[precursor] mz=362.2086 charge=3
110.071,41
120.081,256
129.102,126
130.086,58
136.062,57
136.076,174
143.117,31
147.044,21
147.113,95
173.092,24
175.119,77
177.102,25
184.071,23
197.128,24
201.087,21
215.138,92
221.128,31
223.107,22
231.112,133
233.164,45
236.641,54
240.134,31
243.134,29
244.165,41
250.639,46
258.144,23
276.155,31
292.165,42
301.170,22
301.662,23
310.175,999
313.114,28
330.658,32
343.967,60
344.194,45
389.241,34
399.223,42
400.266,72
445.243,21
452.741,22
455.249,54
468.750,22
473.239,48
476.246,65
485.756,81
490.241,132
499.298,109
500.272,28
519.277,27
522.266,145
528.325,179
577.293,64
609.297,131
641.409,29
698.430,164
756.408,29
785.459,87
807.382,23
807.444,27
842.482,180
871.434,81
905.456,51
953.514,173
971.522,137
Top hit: LEGSGLQRPK
Chance of being right: 0.99
Lower-ranked matches: none
Modified residues: none; Molecular formula: C46H81N15O15; Error: +0.3 ppm; Matched intensity: 29%; Bond coverage: 9 of 9; From protein: Protein-glutamine gamma-glutamyltransferase K (Tgm1, Q9JLF6); Organism: Mus musculus; Stretches of unproven order: none
Peak labels:
147.11: y1
244.17: y2
400.27: y3
528.33: y4
641.41: y5
698.43: y6
785.46: y7
842.48: y8
971.52: y9
243.13: b2
129.10: y1-18
130.09: y1-17
953.51: y9-18
215.14: a2
240.13: int SGL-18
258.14: int SGL

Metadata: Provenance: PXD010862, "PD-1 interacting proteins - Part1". Origin (species): Mus musculus. Recorded for this sample: material: CD4+ effector T cells; extract: Strep-Tactin affinity purification of PD-1 complexes. Peptides were generated by digestion with trypsin. Analysis was carried out on Orbitrap Fusion Lumos. Fragments with a clear isotope pattern were recalculated as singly charged ions.